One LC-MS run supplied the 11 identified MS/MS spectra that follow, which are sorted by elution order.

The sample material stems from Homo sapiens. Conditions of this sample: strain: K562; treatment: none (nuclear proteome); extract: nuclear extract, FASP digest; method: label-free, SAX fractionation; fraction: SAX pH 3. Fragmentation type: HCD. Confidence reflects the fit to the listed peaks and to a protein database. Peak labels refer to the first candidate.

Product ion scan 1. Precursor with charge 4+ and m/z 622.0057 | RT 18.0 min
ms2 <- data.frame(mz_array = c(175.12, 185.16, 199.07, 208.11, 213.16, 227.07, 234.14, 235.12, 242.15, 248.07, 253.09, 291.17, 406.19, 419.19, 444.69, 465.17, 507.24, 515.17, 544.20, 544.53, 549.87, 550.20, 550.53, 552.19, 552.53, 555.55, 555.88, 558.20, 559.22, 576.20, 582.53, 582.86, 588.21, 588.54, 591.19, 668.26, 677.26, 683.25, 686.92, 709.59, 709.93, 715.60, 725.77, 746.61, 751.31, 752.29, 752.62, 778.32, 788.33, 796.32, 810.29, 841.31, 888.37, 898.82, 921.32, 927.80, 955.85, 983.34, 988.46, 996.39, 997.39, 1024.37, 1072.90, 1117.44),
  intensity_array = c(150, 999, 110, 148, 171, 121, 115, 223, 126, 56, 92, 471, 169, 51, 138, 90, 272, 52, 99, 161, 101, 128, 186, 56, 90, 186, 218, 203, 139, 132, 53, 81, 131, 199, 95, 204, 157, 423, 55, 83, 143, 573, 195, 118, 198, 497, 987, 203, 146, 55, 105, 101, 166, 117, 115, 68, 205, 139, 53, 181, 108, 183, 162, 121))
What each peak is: 234.14 -> y2+; 291.17 -> y3+; 406.19 -> y4+; 507.24 -> y5+; 751.31 -> y7+; 888.37 -> y8+; 444.69 -> y8++; 1117.44 -> y10+; 559.22 -> y10++; 668.26 -> y12++; 725.77 -> y13++; 955.85 -> y17++; 1024.37 -> y18++; 683.25 -> y18+++; 1072.90 -> y19++; 715.60 -> y19+++; 213.16 -> b2+; 185.16 -> a2+; 235.12 -> internal PH; 242.15 -> internal IQ; 253.09 -> internal HD; 465.17 -> internal PHDD
Peptide call: VIQPHDDTEDSMNDHEDTN(+0.98)GSK
ID confidence: high, 99%
Theoretical neutral mass: 2483.9983 Da
Species: Homo sapiens
Order not shown by the fragments: V1-I2, D6-E9, S11-M12, N13-D14, E16-D17, S21-K22

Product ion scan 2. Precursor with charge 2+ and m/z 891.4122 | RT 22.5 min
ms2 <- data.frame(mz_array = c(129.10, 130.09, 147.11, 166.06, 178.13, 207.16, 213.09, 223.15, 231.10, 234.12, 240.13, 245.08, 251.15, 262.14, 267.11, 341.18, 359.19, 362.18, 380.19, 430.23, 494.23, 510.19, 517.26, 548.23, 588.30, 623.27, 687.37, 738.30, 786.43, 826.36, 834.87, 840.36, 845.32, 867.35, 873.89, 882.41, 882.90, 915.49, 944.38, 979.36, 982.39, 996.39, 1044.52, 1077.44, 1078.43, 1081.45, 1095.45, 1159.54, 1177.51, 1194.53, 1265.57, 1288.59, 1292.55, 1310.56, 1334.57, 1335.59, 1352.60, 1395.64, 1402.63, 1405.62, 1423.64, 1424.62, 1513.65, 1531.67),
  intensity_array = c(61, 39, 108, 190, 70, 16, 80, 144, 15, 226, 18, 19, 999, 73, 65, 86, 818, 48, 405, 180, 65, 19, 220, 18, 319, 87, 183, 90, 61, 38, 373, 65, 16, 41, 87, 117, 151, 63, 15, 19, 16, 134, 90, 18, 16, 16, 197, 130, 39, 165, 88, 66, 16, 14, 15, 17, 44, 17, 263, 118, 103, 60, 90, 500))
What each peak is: 147.11 -> y1+; 262.14 -> y2+; 359.19 -> y3+; 430.23 -> y4+; 517.26 -> y5+; 588.30 -> y6+; 687.37 -> y7+; 786.43 -> y8+; 1044.52 -> y10+; 1159.54 -> y11+; 1288.59 -> y12+; 1402.63 -> y13+; 1531.67 -> y14+; 834.87 -> y15++; 251.15 -> b2+; 380.19 -> b3+; 494.23 -> b4+; 623.27 -> b5+; 738.30 -> b6+; 867.35 -> b7+; 996.39 -> b8+; 1095.45 -> b9+; 548.23 -> b9++; 1194.53 -> b10+; 1265.57 -> b11+; 1352.60 -> b12+; 1423.64 -> b13+; 129.10 -> y1-H2O+; 130.09 -> y1-NH3+; 341.18 -> y3-H2O+; 1513.65 -> y14-H2O+; 826.36 -> y15-NH3++; 362.18 -> b3-H2O+; 979.36 -> b8-NH3+; 1077.44 -> b9-H2O+; 1078.43 -> b9-NH3+; 1177.51 -> b10-NH3+; 1334.57 -> b12-H2O+; 1405.62 -> b13-H2O+; 223.15 -> a2+; 1395.64 -> a13+; 882.41 -> prec-H2O++; 882.90 -> prec-NH3++; 213.09 -> internal PD; 245.08 -> internal ED; 267.11 -> internal HE; 510.19 -> internal HENE
Peptide call: LHENEDEEVVASAPDK
ID confidence: high, 99%
Theoretical neutral mass: 1780.8115 Da
Species: Homo sapiens
Order not shown by the fragments: none

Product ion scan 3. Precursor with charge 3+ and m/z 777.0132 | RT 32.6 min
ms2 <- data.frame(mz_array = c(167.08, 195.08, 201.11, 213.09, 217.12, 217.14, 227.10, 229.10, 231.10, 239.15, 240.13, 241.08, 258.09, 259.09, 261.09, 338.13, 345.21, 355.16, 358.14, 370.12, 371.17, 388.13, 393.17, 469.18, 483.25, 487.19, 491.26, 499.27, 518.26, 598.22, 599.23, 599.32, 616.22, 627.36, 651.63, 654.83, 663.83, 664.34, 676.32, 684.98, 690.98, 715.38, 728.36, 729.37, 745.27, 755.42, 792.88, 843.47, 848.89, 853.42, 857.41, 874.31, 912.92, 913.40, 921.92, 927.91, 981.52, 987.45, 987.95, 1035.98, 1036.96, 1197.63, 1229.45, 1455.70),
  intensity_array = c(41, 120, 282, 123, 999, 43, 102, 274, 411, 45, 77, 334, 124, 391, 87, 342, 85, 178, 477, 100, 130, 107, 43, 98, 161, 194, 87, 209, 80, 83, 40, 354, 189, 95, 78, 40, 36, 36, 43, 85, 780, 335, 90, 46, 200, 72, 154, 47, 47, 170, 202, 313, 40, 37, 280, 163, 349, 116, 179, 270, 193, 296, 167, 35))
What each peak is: 217.12 -> y2+; 345.21 -> y3+; 715.38 -> y6+; 843.47 -> y7+; 1197.63 -> y10+; 599.32 -> y10++; 663.83 -> y11++; 1455.70 -> y12+; 728.36 -> y12++; 792.88 -> y13++; 857.41 -> y14++; 921.92 -> y15++; 987.45 -> y16++; 1035.98 -> y17++; 690.98 -> y17+++; 259.09 -> b2+; 487.19 -> b4+; 616.22 -> b5+; 745.27 -> b6+; 874.31 -> b7+; 1229.45 -> b10+; 654.83 -> y11-H2O++; 848.89 -> y14-NH3++; 912.92 -> y15-H2O++; 913.40 -> y15-NH3++; 241.08 -> b2-H2O+; 338.13 -> b3-H2O+; 469.18 -> b4-H2O+; 598.22 -> b5-H2O+; 231.10 -> a2+; 201.11 -> internal PM-CO; 227.10 -> internal EP; 229.10 -> internal PM; 258.09 -> internal PC(+57.02); 261.09 -> internal ME; 355.16 -> internal PEQ; 358.14 -> internal EPM; 370.12 -> internal EEE-H2O; 371.17 -> internal PC(+57.02)L; 388.13 -> internal EEE; 483.25 -> internal PEQK; 499.27 -> internal KPC(+57.02)L; 987.95 -> y16++ M+1
Peptide call: EEPMEEEEEPEQKPC(+57.02)LKPT
ID confidence: high, 99%
Theoretical neutral mass: 2328.0137 Da
Species: Homo sapiens
Order not shown by the fragments: E11-Q12, P14-L16, P18-T19

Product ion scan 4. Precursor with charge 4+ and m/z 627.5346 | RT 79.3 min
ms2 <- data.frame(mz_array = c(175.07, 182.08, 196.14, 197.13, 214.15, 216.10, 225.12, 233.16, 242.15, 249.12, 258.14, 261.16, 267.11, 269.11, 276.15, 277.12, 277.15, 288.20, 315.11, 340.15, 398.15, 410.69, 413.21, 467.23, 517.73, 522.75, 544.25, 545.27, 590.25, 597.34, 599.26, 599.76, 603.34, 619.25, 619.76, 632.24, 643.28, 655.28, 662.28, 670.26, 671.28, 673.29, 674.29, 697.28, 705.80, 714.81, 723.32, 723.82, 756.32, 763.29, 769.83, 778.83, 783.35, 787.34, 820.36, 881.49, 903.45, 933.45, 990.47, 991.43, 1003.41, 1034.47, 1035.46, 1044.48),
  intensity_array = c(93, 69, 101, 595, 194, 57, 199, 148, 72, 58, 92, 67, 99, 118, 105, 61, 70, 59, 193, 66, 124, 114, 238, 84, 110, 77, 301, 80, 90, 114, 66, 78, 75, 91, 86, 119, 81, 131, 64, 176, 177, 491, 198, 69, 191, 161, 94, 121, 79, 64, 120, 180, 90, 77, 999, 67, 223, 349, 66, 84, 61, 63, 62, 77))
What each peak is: 276.15 -> y2+; 413.21 -> y3+; 544.25 -> y4+; 673.29 -> y5+; 820.36 -> y6+; 410.69 -> y6++; 933.45 -> y7+; 467.23 -> y7++; 242.15 -> b2+; 258.14 -> y2-H2O+; 655.28 -> y5-H2O+; 1044.48 -> y8-NH3+; 522.75 -> y8-NH3++; 225.12 -> b2-NH3+; 340.15 -> b3-NH3+; 670.26 -> b6-H2O+; 783.35 -> b7-H2O+; 517.73 -> b9-H2O++; 599.26 -> b10-H2O++; 599.76 -> b10-NH3++; 671.28 -> b12-H2O++; 714.81 -> b13-H2O++; 778.83 -> b14-H2O++; 214.15 -> a2+; 216.10 -> internal SQ; 233.16 -> internal LF-CO; 249.12 -> internal FE-CO; 261.16 -> internal LF; 267.11 -> internal HE; 269.11 -> internal MH; 277.12 -> internal FE; 398.15 -> internal EMH
Peptide call: QLDSEDLHNYSGSQLFEMHEK
ID confidence: fairly high, 90%
Theoretical neutral mass: 2506.1071 Da
Species: Homo sapiens
Order not shown by the fragments: Q1-L2, D3-Q14, E20-K21

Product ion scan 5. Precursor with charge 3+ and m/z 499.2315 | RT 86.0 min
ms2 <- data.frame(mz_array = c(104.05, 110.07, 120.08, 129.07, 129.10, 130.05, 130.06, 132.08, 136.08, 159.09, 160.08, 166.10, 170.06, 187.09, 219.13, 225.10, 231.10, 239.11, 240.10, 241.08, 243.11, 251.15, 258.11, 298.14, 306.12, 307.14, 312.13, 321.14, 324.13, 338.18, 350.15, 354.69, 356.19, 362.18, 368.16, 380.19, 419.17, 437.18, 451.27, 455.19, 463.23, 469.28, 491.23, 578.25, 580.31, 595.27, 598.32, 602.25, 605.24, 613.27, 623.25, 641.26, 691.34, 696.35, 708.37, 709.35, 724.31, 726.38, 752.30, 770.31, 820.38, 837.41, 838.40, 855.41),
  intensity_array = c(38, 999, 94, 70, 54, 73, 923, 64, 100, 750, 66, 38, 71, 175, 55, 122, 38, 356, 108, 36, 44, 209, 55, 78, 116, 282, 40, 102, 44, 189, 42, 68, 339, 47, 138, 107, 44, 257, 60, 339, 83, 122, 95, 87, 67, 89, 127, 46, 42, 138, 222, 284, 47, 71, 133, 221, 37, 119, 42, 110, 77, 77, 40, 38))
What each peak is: 219.13 -> y2+; 356.19 -> y3+; 469.28 -> y4+; 598.32 -> y5+; 726.38 -> y6+; 855.41 -> y7+; 239.11 -> b2+; 368.16 -> b3+; 455.19 -> b4+; 641.26 -> b5+; 321.14 -> b5++; 770.31 -> b6+; 338.18 -> y3-H2O+; 451.27 -> y4-H2O+; 580.31 -> y5-H2O+; 708.37 -> y6-H2O+; 709.35 -> y6-NH3+; 354.69 -> y6-H2O++; 837.41 -> y7-H2O+; 838.40 -> y7-NH3+; 350.15 -> b3-H2O+; 437.18 -> b4-H2O+; 623.25 -> b5-H2O+; 312.13 -> b5-H2O++; 752.30 -> b6-H2O+; 613.27 -> a5+; 225.10 -> internal HS; 231.10 -> internal TE; 240.10 -> internal EQ-H2O; 251.15 -> internal LH; 258.11 -> internal EQ; 362.18 -> internal ELH-H2O; 380.19 -> internal ELH; 110.07 -> H immonium; 159.09 -> W immonium
Peptide call: HTESWEQELHSL
ID confidence: high, 99%
Theoretical neutral mass: 1494.6739 Da
Species: Homo sapiens
Order not shown by the fragments: H1-T2, S11-L12

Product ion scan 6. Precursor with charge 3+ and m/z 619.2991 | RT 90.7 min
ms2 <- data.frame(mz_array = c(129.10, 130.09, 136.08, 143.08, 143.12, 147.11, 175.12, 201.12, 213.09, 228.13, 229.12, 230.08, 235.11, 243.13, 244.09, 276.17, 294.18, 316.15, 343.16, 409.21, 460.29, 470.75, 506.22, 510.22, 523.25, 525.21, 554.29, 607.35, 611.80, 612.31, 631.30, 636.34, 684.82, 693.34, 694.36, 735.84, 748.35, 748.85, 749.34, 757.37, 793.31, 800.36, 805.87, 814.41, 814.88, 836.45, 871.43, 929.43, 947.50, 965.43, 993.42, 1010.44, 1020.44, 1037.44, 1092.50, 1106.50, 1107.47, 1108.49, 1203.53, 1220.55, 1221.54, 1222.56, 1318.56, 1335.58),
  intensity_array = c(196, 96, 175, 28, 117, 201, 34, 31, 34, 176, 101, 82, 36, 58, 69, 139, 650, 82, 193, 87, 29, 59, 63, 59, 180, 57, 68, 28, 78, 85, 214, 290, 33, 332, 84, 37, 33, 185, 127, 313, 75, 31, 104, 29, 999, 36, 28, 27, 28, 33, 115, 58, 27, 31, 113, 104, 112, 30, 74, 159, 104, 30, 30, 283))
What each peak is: 147.11 -> y1+; 294.18 -> y2+; 409.21 -> y3+; 523.25 -> y4+; 636.34 -> y5+; 836.45 -> y7+; 554.29 -> y9++; 611.80 -> y10++; 693.34 -> y11++; 757.37 -> y12++; 814.88 -> y13++; 871.43 -> y14++; 228.13 -> b3+; 343.16 -> b4+; 1020.44 -> b9+; 1107.47 -> b10+; 1220.55 -> b11+; 129.10 -> y1-H2O+; 130.09 -> y1-NH3+; 276.17 -> y2-H2O+; 506.22 -> y4-NH3+; 684.82 -> y11-NH3++; 748.35 -> y12-H2O++; 748.85 -> y12-NH3++; 805.87 -> y13-H2O++; 1203.53 -> b11-NH3+; 201.12 -> internal SI; 229.12 -> internal ID; 230.08 -> internal ND; 244.09 -> internal DQ; 136.08 -> Y immonium; 612.31 -> y10++ M+1
Peptide call: GGIDQYDRDSIINDFK
ID confidence: high, 99%
Theoretical neutral mass: 1854.8748 Da
Species: Homo sapiens
Order not shown by the fragments: R8-D9

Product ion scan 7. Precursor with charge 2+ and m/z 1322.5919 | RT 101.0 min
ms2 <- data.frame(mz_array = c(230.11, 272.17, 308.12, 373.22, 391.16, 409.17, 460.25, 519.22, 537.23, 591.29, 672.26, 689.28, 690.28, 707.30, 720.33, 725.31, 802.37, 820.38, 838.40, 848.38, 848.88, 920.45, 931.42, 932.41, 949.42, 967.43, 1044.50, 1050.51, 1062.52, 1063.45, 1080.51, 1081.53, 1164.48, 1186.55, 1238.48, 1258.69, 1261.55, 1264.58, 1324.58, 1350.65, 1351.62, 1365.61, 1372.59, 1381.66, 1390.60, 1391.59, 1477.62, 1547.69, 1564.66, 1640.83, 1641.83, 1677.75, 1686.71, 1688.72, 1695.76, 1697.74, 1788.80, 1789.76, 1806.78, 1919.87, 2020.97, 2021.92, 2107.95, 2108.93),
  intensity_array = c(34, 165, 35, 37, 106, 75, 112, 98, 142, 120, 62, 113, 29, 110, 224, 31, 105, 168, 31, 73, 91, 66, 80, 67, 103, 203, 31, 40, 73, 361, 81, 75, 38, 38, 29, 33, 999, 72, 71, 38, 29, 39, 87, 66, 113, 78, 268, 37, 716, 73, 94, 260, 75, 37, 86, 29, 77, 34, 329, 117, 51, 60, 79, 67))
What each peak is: 272.17 -> y2+; 373.22 -> y3+; 460.25 -> y4+; 591.29 -> y5+; 720.33 -> y6+; 1063.45 -> y9+; 1164.48 -> y10+; 1261.55 -> y11+; 1390.60 -> y12+; 1477.62 -> y13+; 1564.66 -> y14+; 1677.75 -> y15+; 1806.78 -> y16+; 1919.87 -> y17+; 2107.95 -> y19+; 308.12 -> b3+; 409.17 -> b4+; 537.23 -> b5+; 725.31 -> b7+; 838.40 -> b8+; 967.43 -> b9+; 1080.51 -> b10+; 1372.59 -> y12-H2O+; 1788.80 -> y16-H2O+; 1789.76 -> y16-NH3+; 391.16 -> b4-H2O+; 519.22 -> b5-H2O+; 707.30 -> b7-H2O+; 820.38 -> b8-H2O+; 949.42 -> b9-H2O+; 1062.52 -> b10-H2O+; 1365.61 -> b13-H2O+; 230.11 -> internal TQ
Peptide call: SGYTQSTIEISSEPTPMDEMSTPR
ID confidence: high, 99%
Theoretical neutral mass: 2643.1680 Da
Species: Homo sapiens
Order not shown by the fragments: S1-Y3, S6-T7, P16-D18, P23-R24

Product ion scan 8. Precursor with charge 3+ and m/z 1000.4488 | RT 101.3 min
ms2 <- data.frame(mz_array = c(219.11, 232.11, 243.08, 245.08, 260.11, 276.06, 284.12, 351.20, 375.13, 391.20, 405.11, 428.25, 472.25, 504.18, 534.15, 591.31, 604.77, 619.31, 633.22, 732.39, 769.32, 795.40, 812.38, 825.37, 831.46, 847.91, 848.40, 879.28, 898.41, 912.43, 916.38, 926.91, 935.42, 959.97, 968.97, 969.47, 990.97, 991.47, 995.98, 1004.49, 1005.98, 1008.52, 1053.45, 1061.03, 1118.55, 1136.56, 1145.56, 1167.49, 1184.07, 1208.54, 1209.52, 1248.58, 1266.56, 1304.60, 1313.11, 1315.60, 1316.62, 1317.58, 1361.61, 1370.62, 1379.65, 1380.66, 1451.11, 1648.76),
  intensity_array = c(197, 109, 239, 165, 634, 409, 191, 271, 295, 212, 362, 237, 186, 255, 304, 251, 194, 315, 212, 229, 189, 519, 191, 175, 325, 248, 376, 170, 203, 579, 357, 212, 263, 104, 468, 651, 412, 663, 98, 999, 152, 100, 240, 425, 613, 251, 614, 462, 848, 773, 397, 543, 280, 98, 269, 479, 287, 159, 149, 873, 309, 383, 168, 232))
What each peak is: 472.25 -> y4+; 795.40 -> y7+; 1008.52 -> y9+; 1136.56 -> y10+; 812.38 -> y15++; 847.91 -> y16++; 912.43 -> y17++; 968.97 -> y18++; 1004.49 -> y19++; 1061.03 -> y20++; 1118.55 -> y21++; 1184.07 -> y22++; 1248.58 -> y23++; 1313.11 -> y24++; 1370.62 -> y25++; 260.11 -> b2+; 375.13 -> b3+; 504.18 -> b4+; 633.22 -> b5+; 879.28 -> b7+; 959.97 -> y18-H2O++; 995.98 -> y19-NH3++; 1304.60 -> y24-NH3++; 1361.61 -> y25-H2O++; 232.11 -> a2+; 245.08 -> internal DE; 276.06 -> internal C(+57.02)D; 405.11 -> internal C(+57.02)DE; 534.15 -> internal C(+57.02)DEE; 969.47 -> y18++ M+1
Peptide call: VC(+57.02)DEEMDLAIEASEAAEQGRPPEHTSK
ID confidence: high, 99%
Theoretical neutral mass: 2998.3284 Da
Species: Homo sapiens
Order not shown by the fragments: V1-C2, S13-E17, G19-R20, P21-E23, H24-K27

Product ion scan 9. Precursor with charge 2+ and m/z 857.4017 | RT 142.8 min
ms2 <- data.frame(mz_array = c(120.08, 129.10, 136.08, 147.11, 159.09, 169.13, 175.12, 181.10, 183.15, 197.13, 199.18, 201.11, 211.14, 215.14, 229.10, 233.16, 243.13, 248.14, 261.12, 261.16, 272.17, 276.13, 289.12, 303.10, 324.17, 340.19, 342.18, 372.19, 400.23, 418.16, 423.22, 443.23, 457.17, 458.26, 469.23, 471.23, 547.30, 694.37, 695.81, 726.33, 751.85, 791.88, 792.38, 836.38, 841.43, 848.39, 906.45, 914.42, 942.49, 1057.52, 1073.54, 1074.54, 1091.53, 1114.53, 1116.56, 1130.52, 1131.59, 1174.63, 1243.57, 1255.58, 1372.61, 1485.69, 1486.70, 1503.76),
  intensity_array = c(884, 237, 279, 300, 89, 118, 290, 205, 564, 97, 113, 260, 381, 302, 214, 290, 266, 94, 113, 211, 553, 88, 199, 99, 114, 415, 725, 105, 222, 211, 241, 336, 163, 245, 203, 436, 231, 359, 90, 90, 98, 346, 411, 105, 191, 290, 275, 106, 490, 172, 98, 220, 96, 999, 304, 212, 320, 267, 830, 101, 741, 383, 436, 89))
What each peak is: 175.12 -> y1+; 272.17 -> y2+; 400.23 -> y3+; 547.30 -> y4+; 694.37 -> y5+; 841.43 -> y6+; 942.49 -> y7+; 1114.53 -> y9+; 1243.57 -> y10+; 1372.61 -> y11+; 1485.69 -> y12+; 791.88 -> y13++; 229.10 -> b2+; 342.18 -> b3+; 471.23 -> b4+; 324.17 -> b3-H2O+; 201.11 -> a2+; 443.23 -> a4+; 848.39 -> prec-H2O++; 183.15 -> internal PL-CO; 211.14 -> internal PL; 215.14 -> internal LE-CO; 243.13 -> internal LE; 248.14 -> internal FQ-CO; 276.13 -> internal FQ; 340.19 -> internal PLE; 469.23 -> internal PLEE; 120.08 -> F immonium; 792.38 -> y13++ M+1; 1486.70 -> y12+ M+1
Peptide call: MPLEEGDTFFFQPR
ID confidence: high, 99%
Theoretical neutral mass: 1712.7868 Da
Species: Homo sapiens
Order not shown by the fragments: G6-D7

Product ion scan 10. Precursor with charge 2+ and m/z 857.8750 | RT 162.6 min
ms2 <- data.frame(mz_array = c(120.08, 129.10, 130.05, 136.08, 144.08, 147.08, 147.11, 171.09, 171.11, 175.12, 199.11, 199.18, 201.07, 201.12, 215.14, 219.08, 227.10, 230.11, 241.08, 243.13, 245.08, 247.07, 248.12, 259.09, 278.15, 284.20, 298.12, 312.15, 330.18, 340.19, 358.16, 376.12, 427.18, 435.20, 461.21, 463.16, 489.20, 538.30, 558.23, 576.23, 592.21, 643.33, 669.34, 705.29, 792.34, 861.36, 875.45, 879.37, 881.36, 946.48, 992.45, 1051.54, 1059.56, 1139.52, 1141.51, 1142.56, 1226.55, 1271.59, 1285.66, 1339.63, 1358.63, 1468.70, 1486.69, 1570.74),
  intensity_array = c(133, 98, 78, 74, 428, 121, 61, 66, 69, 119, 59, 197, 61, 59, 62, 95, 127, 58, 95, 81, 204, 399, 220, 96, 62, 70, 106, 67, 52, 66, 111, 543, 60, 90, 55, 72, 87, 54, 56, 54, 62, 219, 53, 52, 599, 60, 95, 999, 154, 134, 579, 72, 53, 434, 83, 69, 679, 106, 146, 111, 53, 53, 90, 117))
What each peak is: 175.12 -> y1+; 435.20 -> y3+; 792.34 -> y6+; 879.37 -> y7+; 992.45 -> y8+; 1139.52 -> y9+; 1226.55 -> y10+; 1339.63 -> y11+; 247.07 -> b2+; 376.12 -> b3+; 489.20 -> b4+; 576.23 -> b5+; 861.36 -> y7-H2O+; 558.23 -> b5-H2O+; 705.29 -> b6-H2O+; 219.08 -> a2+; 201.12 -> internal LS; 215.14 -> internal EL-CO; 243.13 -> internal EL; 245.08 -> internal DE; 358.16 -> internal DEL; 120.08 -> F immonium
Peptide call: MDELSFLSPMEMER
ID confidence: high, 99%
Theoretical neutral mass: 1713.7412 Da
Species: Homo sapiens
Order not shown by the fragments: M1-D2, P9-E11, M12-E13

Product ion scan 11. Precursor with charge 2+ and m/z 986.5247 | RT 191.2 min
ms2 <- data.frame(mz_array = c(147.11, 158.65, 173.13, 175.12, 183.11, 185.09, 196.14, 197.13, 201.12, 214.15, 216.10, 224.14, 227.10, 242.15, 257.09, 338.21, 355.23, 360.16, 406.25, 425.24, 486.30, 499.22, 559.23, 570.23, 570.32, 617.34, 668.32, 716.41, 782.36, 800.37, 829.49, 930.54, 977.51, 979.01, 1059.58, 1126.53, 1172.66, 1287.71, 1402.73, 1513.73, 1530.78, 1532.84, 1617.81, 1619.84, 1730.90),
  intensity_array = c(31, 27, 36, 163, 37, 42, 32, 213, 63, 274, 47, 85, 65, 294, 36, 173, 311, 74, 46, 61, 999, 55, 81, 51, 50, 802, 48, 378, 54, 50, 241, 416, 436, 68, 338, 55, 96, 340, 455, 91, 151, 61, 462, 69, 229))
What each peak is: 175.12 -> y1+; 486.30 -> y4+; 617.34 -> y5+; 716.41 -> y6+; 829.49 -> y7+; 930.54 -> y8+; 1059.58 -> y9+; 1172.66 -> y10+; 1287.71 -> y11+; 1402.73 -> y12+; 1530.78 -> y13+; 1617.81 -> y14+; 1730.90 -> y15+; 242.15 -> b2+; 355.23 -> b3+; 570.32 -> b5+; 800.37 -> b7+; 224.14 -> b2-H2O+; 338.21 -> b3-NH3+; 425.24 -> b4-NH3+; 668.32 -> b6-NH3+; 782.36 -> b7-H2O+; 1126.53 -> b10-NH3+; 214.15 -> a2+; 977.51 -> prec-H2O++; 173.13 -> internal LS-CO; 183.11 -> internal LS-H2O; 201.12 -> internal LS; 216.10 -> internal SQ
Peptide call: QLLSQDDLETLVMPTLR
ID confidence: high, 99%
Theoretical neutral mass: 1971.0347 Da
Species: Homo sapiens
Order not shown by the fragments: Q1-L2, P14-L16